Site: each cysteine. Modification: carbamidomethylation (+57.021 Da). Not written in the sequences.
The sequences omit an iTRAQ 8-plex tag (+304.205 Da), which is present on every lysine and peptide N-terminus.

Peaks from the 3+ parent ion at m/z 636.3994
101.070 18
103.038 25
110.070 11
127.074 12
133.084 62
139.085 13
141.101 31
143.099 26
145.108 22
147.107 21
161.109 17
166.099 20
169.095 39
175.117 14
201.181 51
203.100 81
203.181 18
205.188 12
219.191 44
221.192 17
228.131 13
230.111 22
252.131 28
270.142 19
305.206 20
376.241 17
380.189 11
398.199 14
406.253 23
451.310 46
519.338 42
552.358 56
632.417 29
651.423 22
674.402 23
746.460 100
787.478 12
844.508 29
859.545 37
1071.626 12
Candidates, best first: {"TLLNIPATQVTK": "99%"}
Modifications: only the fixed ones; Calculated mass: 1906.1713 Da; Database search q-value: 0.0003; Protein's organism: Drosophila melanogaster; Observed mass: 1906.176 Da; Order not fixed by the main ion series: P6-Q9
Explained peaks:
451.310,y1
552.358,y2
651.423,y3
406.253,b1
519.338,b2
632.417,b3
746.460,b4
859.545,b5
252.131,int(PAT-H2O)
270.142,int(PAT)
398.199,int(PATQ)
101.070,imm. Q
305.206,whole tag

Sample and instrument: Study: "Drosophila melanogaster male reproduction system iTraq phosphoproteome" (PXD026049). Origin (species): Drosophila melanogaster. Experimental condition: material: male reproductive system (testis, accessory gland, ejaculatory duct, ejaculatory bulb); extract: TiO2 phosphopeptide enrichment; mixed conditions: Wolbachia wMel-infected and uninfected males, 3 replicates each. The digestion used trypsin. Spectra were recorded on Q Exactive HF using HCD fragmentation.